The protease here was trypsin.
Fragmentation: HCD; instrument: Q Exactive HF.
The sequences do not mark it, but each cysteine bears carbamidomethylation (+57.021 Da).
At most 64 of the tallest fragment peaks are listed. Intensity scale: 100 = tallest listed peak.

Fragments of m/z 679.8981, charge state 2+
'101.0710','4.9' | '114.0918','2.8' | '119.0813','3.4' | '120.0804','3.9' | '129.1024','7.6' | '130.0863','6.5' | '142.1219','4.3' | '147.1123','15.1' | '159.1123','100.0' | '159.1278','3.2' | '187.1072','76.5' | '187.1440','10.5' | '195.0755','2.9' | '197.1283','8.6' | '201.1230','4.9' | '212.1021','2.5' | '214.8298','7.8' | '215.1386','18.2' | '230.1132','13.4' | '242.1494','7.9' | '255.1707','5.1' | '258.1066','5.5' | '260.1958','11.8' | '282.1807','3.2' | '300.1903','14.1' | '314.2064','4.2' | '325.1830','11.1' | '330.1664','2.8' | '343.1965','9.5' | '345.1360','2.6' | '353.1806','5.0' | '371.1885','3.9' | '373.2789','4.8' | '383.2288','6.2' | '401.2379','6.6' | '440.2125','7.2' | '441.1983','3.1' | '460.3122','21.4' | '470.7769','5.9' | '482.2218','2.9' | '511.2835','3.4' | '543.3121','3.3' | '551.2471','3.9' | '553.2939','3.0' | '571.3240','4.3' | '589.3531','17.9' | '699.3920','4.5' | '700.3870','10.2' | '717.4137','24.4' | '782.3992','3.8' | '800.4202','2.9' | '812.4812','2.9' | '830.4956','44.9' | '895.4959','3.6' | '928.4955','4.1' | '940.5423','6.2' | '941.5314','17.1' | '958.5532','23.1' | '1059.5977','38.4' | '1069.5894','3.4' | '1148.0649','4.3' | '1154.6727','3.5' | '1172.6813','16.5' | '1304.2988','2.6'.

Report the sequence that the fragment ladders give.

Converting the precursor at m/z 679.8981 (2+) to neutral mass gives 1357.782 Da.

The y ladder begins at 19.018 (water plus a proton) and is read from the C-terminus:
y1 147.1123: +128.0945 = K
y2 260.1958: +113.0835 = L/I
y3 373.2789: +113.0831 = L/I
y4 460.3122: +87.0333 = S
y5 589.3531: +129.0409 = E
y6 717.4137: +128.0606 = Q
y7 830.4956: +113.0819 = L/I
y8 958.5532: +128.0576 = Q
y9 1059.5977: +101.0445 = T
y10 1172.6813: +113.0836 = L/I
From the end of the y ladder to the whole peptide (MH+): 186.11 = possibly S + V (order not shown)

b series read N-terminus first; origin at a proton (1.007):
b2 187.1072: +186.0999 = possibly S + V (order not shown)
b3 300.1903: +113.0831 = L/I
b4 401.2379: +101.0476 = T

Partial sequence: [gap 186.0999]LTQLQESLLK. L stands for leucine or isoleucine, which have the same mass.

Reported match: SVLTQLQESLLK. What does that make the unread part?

The gap of 186.0999 is SV, calculated 186.100.
Peptide mass: 1357.782 Da (calculated).

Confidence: near certain
Peak assignments: 159.11 a2+; 187.11 b2+; 830.50 y7+; 1059.60 y9+; 717.41 y6+; 958.55 y8+; 460.31 y4+; 215.14 LT internal; 589.35 y5+; 941.53 y8-NH3+; 1172.68 y10+; 147.11 y1+; 300.19 b3+; 230.11 TQ internal; 260.20 y2+; 325.18 LTQ-H2O internal; 187.14 LT-CO internal; 700.39 y6-NH3+; 343.20 LTQ internal; 197.13 LT-H2O internal; 242.15 QL internal; 129.10 y1-H2O+; 401.24 b4+; 130.09 y1-NH3+; 940.54 y8-H2O+; 383.23 b4-H2O+; 470.78 y8-H2O++; 258.11 QE internal; 353.18 LQE-H2O internal; 201.12 SL internal; 101.07 immonium Q; 373.28 y3+; 314.21 VLT internal; 371.19 LQE internal; 1154.67 y10-H2O+; 511.28 b5-H2O+; 282.18 b3-H2O+; 812.48 y7-H2O+; 330.17 ESL internal; 212.10 TQ-H2O internal